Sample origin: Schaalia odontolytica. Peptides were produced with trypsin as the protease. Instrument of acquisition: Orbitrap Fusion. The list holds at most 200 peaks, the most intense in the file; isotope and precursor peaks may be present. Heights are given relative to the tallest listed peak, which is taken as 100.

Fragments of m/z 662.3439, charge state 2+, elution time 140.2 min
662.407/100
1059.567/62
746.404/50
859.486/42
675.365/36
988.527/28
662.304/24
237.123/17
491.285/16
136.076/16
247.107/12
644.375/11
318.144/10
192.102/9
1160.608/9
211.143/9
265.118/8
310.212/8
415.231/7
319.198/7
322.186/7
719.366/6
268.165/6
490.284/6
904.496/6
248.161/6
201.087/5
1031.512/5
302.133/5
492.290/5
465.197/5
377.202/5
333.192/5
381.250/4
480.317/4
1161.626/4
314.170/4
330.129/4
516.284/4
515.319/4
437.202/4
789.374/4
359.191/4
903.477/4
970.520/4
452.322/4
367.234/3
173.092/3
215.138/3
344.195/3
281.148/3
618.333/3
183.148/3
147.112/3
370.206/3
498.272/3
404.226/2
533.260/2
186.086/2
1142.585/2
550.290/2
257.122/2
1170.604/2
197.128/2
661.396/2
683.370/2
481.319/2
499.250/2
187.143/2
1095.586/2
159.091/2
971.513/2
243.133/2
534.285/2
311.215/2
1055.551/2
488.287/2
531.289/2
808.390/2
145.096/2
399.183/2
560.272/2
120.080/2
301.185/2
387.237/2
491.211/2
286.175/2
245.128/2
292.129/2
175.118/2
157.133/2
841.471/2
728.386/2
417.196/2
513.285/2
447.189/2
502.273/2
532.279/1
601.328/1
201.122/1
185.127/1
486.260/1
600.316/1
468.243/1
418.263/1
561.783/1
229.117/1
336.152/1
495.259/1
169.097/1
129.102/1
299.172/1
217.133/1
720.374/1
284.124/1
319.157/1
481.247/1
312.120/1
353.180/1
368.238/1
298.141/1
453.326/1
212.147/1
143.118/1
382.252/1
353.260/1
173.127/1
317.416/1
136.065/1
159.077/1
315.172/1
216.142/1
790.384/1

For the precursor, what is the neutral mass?
Applying (m/z − 1.00728) × 2 yields 1322.673 Da.

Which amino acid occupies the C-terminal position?
Lysine (K)

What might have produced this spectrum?
YTAELAGQIETK (99%)

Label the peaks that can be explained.
y10 at 1059.567; y7 at 746.404; y8 at 859.486; y6 at 675.365; y9 at 988.527; a2 at 237.123; Imm-Y at 136.076; b2-H2O at 247.107; b3-H2O at 318.144; y11 at 1160.608; b2 at 265.118; y4 at 490.284; y2 at 248.161; internal-AE at 201.087; internal-TAE at 302.133; b4 at 465.197; y3 at 377.202; internal-AEL at 314.170; a4 at 437.202; y3-H2O at 359.191; y9-H2O at 970.520; internal-TA at 173.092; internal-EL-CO at 215.138; y1 at 147.112; internal-LAGQ at 370.206; internal-GQ at 186.086; internal-AGQ at 257.122; internal-EL at 243.133; internal-TA-CO at 145.096; b5-H2O at 560.272; internal-LA-CO at 157.133; y8-H2O at 841.471; y7-H2O at 728.386; b4-H2O at 447.189; internal-LA at 185.127; y9-NH3(2+) at 486.260; b3 at 336.152; y1-H2O at 129.102; internal-GQI at 299.172; internal-TAE-H2O at 284.124; internal-AEL 13C at 315.172; internal-EL-CO 13C at 216.142

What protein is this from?
Leucine--tRNA ligase (leuS, A0A2I1I0P5), residues 13 to 24.